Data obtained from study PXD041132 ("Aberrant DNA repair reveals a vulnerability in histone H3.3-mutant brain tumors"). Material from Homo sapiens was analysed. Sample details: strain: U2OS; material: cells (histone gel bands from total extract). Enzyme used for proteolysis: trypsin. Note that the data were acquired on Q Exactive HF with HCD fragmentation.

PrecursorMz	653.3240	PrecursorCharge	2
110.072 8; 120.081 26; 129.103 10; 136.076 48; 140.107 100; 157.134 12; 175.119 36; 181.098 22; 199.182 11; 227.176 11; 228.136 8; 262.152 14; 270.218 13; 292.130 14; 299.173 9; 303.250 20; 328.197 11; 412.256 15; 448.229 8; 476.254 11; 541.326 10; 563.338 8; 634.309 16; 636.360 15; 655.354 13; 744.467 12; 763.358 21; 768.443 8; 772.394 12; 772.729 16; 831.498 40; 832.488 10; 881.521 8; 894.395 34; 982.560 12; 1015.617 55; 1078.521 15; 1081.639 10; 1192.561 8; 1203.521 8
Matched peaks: y_1 (175.119); y_2 (262.152); y_3 (448.229); y_4 (634.309); y_5 (763.358); y_6 (894.395); y_7 (1078.521); y_8 (1192.561); b_2 (228.136); b_3 (412.256)
Best match: INK(prop)MEWWSR
Confidence in the match: 90%
PTMs: propionylation on K3
Explained intensity: 23%
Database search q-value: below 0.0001
Protein: Nuclear migration protein nudC (NUDC, Q9Y266)
Residues: 248-256
Order not fixed by the main ion series: none